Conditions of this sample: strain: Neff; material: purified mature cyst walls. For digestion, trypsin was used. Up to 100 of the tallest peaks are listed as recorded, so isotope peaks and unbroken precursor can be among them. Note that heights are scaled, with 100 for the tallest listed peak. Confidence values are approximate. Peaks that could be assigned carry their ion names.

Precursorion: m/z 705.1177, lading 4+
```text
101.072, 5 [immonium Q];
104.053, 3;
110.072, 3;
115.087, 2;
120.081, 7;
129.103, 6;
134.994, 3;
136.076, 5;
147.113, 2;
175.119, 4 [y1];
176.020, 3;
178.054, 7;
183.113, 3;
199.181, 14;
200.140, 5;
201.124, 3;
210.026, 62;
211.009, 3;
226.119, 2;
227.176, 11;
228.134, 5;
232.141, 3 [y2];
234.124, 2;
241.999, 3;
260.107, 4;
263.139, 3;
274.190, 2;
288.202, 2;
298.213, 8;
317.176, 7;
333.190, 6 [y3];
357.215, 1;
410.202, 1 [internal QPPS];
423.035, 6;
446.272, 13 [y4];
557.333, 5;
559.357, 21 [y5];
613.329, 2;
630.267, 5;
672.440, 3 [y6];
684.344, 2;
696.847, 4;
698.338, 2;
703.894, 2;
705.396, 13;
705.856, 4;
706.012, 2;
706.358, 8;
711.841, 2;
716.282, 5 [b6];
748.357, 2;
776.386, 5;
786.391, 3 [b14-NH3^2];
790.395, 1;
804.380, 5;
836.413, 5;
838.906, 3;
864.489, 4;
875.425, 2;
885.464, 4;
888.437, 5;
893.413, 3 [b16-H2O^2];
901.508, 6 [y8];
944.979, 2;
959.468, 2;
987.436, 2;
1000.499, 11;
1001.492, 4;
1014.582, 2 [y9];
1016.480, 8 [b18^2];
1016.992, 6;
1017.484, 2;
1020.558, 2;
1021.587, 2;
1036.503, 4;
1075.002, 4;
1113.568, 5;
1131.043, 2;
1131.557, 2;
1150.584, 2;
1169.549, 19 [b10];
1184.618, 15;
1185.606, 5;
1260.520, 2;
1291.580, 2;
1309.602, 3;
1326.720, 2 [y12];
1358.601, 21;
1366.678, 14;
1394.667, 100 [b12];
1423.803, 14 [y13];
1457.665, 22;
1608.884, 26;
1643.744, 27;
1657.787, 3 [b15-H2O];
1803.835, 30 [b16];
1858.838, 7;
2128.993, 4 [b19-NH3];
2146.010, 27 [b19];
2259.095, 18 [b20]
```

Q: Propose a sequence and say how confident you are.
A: RGEEEDSRPLPQPPSQLDNLLITGR [0.99]

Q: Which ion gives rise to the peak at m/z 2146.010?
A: m/z 2146.010 = b19; the first 19 residues (RGEEEDSRPLPQPPSQLDN), charge 1+.

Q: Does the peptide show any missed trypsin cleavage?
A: 1 missed: after R1.

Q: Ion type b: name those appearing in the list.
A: b6, b10, b12, b16, b18, b19 and b20.